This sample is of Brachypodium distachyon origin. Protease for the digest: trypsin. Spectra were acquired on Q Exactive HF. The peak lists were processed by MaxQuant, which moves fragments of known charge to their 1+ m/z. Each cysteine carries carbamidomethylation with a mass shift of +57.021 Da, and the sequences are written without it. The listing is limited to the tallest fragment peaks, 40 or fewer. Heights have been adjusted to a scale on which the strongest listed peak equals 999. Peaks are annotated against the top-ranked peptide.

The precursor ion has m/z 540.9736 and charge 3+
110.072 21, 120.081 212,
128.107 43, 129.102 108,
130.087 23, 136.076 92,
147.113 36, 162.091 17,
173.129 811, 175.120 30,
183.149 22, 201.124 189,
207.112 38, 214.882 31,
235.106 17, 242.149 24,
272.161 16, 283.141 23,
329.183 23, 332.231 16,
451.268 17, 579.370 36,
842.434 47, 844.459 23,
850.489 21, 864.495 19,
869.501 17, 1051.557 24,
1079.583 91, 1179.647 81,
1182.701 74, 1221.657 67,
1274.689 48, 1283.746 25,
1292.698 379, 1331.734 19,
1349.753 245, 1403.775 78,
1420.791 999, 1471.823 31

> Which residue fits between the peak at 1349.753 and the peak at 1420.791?
The gap amounts to 71.038; the matching residue is alanine (A) at residue mass 71.037.

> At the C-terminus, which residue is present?
Residue: lysine (K).

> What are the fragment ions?
147.113 = y1, 850.489 = y6, 1179.647 = y9, 1349.753 = y11, 1420.791 = y12, 201.124 = b2, 272.161 = b3, 329.183 = b4, 129.102 = y1-H2O, 130.087 = y1-NH3, 1331.734 = y11-H2O, 1403.775 = y12-NH3, 173.129 = a2, 242.149 = int. IAG, 136.076 = immonium Y

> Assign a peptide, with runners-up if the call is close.
1) SIAGIVTERDYLRK (secure)

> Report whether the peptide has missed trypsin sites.
2, after R9 and R13.